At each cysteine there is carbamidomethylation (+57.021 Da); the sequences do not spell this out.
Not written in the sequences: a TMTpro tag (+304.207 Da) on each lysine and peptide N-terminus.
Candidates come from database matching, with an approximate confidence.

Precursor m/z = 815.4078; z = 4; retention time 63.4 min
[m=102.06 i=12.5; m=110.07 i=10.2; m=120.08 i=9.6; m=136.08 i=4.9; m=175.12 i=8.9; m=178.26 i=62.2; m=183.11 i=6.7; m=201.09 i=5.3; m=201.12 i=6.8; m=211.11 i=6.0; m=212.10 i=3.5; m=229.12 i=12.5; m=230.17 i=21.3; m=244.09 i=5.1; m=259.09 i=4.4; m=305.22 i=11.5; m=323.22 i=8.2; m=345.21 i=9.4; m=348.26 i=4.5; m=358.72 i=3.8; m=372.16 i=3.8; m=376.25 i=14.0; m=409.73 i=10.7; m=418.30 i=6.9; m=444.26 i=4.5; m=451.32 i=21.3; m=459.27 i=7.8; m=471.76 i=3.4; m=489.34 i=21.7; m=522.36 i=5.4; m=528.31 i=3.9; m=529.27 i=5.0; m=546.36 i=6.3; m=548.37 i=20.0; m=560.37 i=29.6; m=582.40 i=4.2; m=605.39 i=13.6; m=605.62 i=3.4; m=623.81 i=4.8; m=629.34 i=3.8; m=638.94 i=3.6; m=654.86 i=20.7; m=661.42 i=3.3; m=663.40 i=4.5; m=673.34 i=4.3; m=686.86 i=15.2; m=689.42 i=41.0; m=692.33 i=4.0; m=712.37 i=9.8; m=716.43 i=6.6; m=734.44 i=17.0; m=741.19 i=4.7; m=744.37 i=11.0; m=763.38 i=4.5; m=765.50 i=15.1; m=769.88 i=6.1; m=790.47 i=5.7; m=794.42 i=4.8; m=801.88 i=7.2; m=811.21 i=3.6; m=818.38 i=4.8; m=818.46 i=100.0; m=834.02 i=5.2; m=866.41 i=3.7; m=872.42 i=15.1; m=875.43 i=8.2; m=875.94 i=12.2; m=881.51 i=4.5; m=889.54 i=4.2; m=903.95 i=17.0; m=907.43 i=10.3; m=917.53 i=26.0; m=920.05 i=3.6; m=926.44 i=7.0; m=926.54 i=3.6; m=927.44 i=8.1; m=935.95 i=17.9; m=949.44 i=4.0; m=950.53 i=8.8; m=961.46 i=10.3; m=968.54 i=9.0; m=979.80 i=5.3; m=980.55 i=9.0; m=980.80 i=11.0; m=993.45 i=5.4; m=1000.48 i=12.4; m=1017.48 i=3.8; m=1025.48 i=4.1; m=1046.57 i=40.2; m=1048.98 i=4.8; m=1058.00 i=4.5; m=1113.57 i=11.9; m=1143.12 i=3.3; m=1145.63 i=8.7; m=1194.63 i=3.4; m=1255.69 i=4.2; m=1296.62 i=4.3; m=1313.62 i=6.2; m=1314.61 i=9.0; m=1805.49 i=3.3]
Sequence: ALAEEVEVQDGPNDDGEMFM[Oxidation]RPGK
Reliability: high
Also possible: ALAEEVEVQDGPNDDGEM[Oxidation]FMRPGK (very low)
Intensity explained: 55%
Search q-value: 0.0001
Species: Mus musculus
Neutral mass: 3257.602 Da
Order not shown by the fragments: P12-N13, G16-M18, F19-R21, P22-G23
Peak assignments (top candidate): immonium E 102.06 | immonium F 120.08 | internal AE 201.09 | internal EV-CO 201.12 | internal EV-H2O 211.11 | internal PN 212.10 | internal EV 229.12 | internal QD 244.09 | internal EE 259.09 | intact tag 305.22 | a1 348.26 | b1 376.25 | y1 451.32 | b2 489.34 | y6²⁺ 528.31 | b3 560.37 | y3 605.39 | y9-CH4SO²⁺ 654.86 | a4 661.42 | y9²⁺ 686.86 | b4 689.42 | y10-CH4SO²⁺ 712.37 | y10²⁺ 744.37 | y11-CH4SO²⁺ 769.88 | a5 790.47 | y11²⁺ 801.88 | b5 818.46 | y13-CH4SO²⁺ 875.43 | y13-CH4SO²⁺ iso1 875.94 | a6 889.54 | y14-CH4SO²⁺ 903.95 | y13²⁺ 907.43 | b6 917.53 | y14²⁺ 935.95 | y15-CH4SO²⁺ 961.46 | y15²⁺ 993.45 | b7 1046.57 | y16-NH3²⁺ 1048.98 | b8 1145.63 | b9-H2O 1255.69

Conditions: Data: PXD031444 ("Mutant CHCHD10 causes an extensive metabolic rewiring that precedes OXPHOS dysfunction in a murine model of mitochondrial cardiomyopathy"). Sampled organism(s): Mus musculus. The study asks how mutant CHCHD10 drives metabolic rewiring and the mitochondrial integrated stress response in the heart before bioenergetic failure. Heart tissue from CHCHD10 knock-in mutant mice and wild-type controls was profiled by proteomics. Digested with trypsin. Precursors were fragmented using HCD; instrument: Orbitrap Fusion Lumos.